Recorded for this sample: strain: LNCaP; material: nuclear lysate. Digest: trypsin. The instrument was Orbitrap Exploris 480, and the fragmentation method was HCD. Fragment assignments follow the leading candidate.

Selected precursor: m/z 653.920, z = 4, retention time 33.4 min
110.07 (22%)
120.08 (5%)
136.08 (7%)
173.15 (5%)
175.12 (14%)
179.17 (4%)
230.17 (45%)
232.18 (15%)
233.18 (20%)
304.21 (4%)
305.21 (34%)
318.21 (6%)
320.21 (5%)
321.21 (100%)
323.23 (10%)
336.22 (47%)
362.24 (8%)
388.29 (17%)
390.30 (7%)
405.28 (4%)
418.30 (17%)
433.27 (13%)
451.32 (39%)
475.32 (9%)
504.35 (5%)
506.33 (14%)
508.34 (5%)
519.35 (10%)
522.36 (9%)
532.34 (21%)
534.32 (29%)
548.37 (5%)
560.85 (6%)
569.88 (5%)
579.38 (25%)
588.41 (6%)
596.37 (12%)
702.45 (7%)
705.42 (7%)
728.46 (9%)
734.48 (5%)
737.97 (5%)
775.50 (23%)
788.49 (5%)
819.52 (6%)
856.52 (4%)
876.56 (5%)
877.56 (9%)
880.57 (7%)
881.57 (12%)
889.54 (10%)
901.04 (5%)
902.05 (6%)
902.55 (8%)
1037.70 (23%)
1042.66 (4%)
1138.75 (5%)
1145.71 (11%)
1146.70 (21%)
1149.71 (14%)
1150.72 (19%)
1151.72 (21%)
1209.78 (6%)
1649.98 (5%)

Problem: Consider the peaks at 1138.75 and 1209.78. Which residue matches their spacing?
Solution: The difference is 71.03, which corresponds to alanine (A), residue mass 71.04.

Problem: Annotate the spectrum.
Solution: 451.32: y1 +K[TMTpro]; 1037.70: y4 +PGK[TMTpro]; 519.35: y4(2+); 1138.75: y5 +T; 569.88: y5(2+); 1209.78: y6 +A; 362.24: b1 +[TMTpro]-G; 433.27: b2 +A; 534.32: b3 +T; 560.85: b6(2+) +PGK[TMTpro]; 596.37: b7(2+) +A; 702.45: b9(2+) +LV; 737.97: b10(2+) +A; 788.49: b11(2+) +T; 856.52: b13-H2O(2+); 405.28: a2; 506.33: a3; 305.21: intact tag

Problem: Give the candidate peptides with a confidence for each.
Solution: [TMTpro]-GATPGK[TMTpro]ALVATPGK[TMTpro]K[TMTpro]
Posterior probability: 0.95